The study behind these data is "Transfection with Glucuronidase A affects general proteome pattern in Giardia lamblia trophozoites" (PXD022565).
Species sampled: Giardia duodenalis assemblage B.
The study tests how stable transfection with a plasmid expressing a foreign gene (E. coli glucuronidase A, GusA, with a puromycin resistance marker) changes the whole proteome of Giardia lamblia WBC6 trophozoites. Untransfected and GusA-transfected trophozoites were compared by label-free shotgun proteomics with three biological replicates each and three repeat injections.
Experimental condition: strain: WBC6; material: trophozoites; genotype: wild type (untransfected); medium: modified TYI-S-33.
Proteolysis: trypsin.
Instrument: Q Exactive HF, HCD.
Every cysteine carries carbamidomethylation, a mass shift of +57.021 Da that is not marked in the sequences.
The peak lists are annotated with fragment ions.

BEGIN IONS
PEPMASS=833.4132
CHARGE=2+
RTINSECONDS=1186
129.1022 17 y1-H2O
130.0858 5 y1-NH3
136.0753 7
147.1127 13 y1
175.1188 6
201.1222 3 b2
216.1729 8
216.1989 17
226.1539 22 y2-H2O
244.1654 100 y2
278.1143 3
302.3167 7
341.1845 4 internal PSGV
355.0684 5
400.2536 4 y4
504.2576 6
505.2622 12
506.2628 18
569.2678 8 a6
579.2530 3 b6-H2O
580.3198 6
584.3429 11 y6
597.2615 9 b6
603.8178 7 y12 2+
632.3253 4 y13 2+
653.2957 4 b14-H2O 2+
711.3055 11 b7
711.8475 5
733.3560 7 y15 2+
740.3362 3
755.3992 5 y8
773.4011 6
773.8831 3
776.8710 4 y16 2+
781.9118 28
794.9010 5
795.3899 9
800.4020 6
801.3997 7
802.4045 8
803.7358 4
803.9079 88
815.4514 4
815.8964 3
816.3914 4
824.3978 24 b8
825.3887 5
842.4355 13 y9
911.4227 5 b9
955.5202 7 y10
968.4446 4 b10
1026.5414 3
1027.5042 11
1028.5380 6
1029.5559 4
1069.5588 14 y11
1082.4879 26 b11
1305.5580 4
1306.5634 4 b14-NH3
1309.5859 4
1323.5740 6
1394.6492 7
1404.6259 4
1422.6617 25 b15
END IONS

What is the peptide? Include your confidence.
LSSDGHNLSGNPSGVPK
Match probability: 0.99
Other contenders: nothing close

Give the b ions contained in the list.
b2, b6, b7, b8, b9, b10, b11 and b15.

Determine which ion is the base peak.
The ion y2 accounts for m/z 244.1654: the last 2 residues (PK), charge 1+.